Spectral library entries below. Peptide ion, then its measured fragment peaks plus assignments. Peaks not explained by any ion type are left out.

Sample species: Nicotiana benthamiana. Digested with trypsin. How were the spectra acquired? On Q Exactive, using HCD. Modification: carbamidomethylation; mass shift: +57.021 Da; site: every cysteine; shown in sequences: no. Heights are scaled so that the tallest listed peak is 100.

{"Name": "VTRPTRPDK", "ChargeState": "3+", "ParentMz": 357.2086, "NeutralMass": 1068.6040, "m_z": [173.13,199.11,201.12,213.09,258.15,341.18,351.20,355.21,359.19,426.74,435.25,462.26,476.77,477.26,485.77,567.28,616.34,694.40,695.38,696.37,713.39], "y": [4,3,3,3,6,2,5,3,4,3,5,38,27,52,100,10,4,3,5,7,21], "assignment": ["a2","internal PT","b2","internal PD","y4^2","y3-H2O","parent-H2O^3","internal TRP","y3","y7-NH3^2","y7^2","b8^2","y8-H2O^2","y8-NH3^2","y8^2","internal PTRPD","y5","b6-NH3","y6-H2O","y6-NH3","y6"]}
How sure: 0.99

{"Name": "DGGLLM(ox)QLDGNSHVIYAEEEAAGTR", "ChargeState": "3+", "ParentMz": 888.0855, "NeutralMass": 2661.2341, "m_z": [175.12,228.13,230.08,315.17,333.19,343.16,389.19,456.24,475.26,723.35,731.34,733.35,843.90,852.41,862.40,909.91,933.43,966.46,966.96,1021.48,1021.98,1030.49,1031.00,1095.51,1096.49,1104.00,1160.55,1209.57,1308.64,1309.64], "y": [13,17,70,20,13,69,10,19,16,19,12,20,10,20,31,87,36,24,39,16,48,14,23,16,100,43,31,66,17,22], "assignment": ["y1","internal GGL","b3","a4","y3","b4","internal LM(ox)Q","b5","y5","y13^2","b7","y7","y16-NH3^2","y16^2","y8","y17^2","y9","y18^2","y18^2 M+1","y19-H2O^2","y19-NH3^2","y19^2","y19^2 M+1","y20-NH3^2","y10","y20^2","y21^2","y11","y12","y12 M+1"]}
How sure: 0.99

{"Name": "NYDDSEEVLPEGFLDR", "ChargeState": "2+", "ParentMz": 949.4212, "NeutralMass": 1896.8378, "m_z": [175.12,201.12,229.12,250.12,251.10,261.09,278.11,279.10,375.13,393.14,508.17,595.19,607.32,707.22,736.36,833.41,836.26,853.29,946.50,1045.57,1174.61,1303.65,1390.68,1505.72,1620.73], "y": [15,5,7,21,3,5,7,5,4,7,4,4,8,5,4,100,5,9,41,19,19,9,9,10,13], "assignment": ["y1","internal EV-CO","internal EV","a2","internal YD-CO","b2-NH3","b2","internal YD","b3-H2O","b3","b4","b5","y5","b6-NH3","y6","y7","b7-NH3","b7","y8","y9","y10","y11","y12","y13","y14"]}
How sure: 0.90

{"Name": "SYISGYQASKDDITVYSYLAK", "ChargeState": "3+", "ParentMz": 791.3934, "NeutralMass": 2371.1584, "m_z": [187.14,200.14,201.12,215.14,218.15,223.11,251.10,258.15,364.19,451.22,581.33,744.39,843.45,851.43,944.50,961.48,1005.00,1061.54,1287.65,1315.58,1502.78,1573.82], "y": [16,10,23,7,10,100,48,9,8,7,11,28,17,12,29,16,48,29,10,19,7,8], "assignment": ["internal IT-CO","y2-H2O","y2-NH3","internal IT","y2","a2","b2","internal ISG","b3","b4","y5","y6","y7","y15^2","y8","y17^2","y18^2","y19^2","y11","b12","y13","y14"]}
How sure: 0.99

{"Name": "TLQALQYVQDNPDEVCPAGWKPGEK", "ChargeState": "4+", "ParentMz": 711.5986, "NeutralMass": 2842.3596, "m_z": [187.14,215.14,313.19,342.13,343.20,414.24,430.23,441.20,485.26,523.92,524.25,527.32,565.28,601.23,655.38,670.33,785.37,801.42,818.44,891.40,899.91,955.44,969.51,1129.55,1357.67], "y": [86,44,33,29,19,67,75,18,29,19,24,19,27,17,29,17,75,33,29,20,24,22,100,44,16], "assignment": ["a2","b2","internal LQA","internal PDE","b3","b4","y4","internal PDEV","y9^2","y14^3","y14^3 M+1","b5","y10^2","internal PDEVC","b6","y12-H2O^2","y14^2","y7","b7","y16-NH3^2","y16^2","y17-NH3^2","y9","y10","y12"]}
How sure: 0.99

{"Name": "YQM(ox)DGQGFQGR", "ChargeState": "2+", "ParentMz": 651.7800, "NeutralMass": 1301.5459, "m_z": [175.12,232.14,275.10,292.13,360.20,507.27,561.25,564.29,692.35,732.34,749.37,864.40,947.43,1011.43,1122.47], "y": [35,38,34,63,26,13,31,68,15,11,74,75,97,100,14], "assignment": ["y1","y2","b2-NH3","b2","y3","y4","y10-H2O^2","y5","y6","y7-NH3","y7","y8","y9-CH4SO","y9","y10-NH3"]}
How sure: 0.99